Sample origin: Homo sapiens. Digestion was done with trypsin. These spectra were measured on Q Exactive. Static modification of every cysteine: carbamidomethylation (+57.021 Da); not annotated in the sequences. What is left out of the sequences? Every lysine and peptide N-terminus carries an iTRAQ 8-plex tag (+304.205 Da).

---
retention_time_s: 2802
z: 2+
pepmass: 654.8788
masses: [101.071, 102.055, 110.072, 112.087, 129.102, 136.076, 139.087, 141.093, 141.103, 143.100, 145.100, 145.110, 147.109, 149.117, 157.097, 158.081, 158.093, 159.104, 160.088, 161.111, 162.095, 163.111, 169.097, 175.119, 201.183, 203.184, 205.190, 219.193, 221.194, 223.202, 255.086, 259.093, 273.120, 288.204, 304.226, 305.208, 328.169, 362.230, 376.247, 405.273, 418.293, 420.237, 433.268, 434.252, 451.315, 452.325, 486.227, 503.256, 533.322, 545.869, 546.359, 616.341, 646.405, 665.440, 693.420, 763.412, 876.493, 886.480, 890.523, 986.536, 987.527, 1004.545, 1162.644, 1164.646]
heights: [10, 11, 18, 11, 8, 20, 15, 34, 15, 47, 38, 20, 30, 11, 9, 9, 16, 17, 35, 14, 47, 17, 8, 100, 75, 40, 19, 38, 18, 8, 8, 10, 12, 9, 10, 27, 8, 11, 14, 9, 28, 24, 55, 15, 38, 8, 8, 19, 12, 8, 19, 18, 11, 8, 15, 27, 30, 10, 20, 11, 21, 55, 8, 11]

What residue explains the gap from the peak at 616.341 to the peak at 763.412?
Observed 147.071, residue mass 147.068, matched to phenylalanine (F).

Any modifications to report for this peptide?
No, nothing to report.

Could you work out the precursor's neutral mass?
With 1.00728 as the proton mass, (m/z − 1.00728) × 2 = 1307.743 Da.

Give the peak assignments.
y1 +R = 175.119, y5 = 503.256, y6 +L = 616.341, y7 +F = 763.412, y8 +L = 876.493, b1 +Q = 433.268, b2 +L = 546.359, b3 +F = 693.420, y1-NH3 = 158.093, y2-NH3 = 273.120, y5-NH3 = 486.227, a1 = 405.273, immonium Q = 101.071, immonium R-NH3 = 112.087

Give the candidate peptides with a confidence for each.
QLFLGGVDR (99%)

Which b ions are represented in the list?
b1, b2 and b3.

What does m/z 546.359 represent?
That's b2 at m/z 546.359, in other words the first 2 residues (QL), charge 1+.

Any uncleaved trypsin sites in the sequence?
It has none.

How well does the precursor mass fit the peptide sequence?
m/z (calc) = 654.8825; error = -5.6 ppm.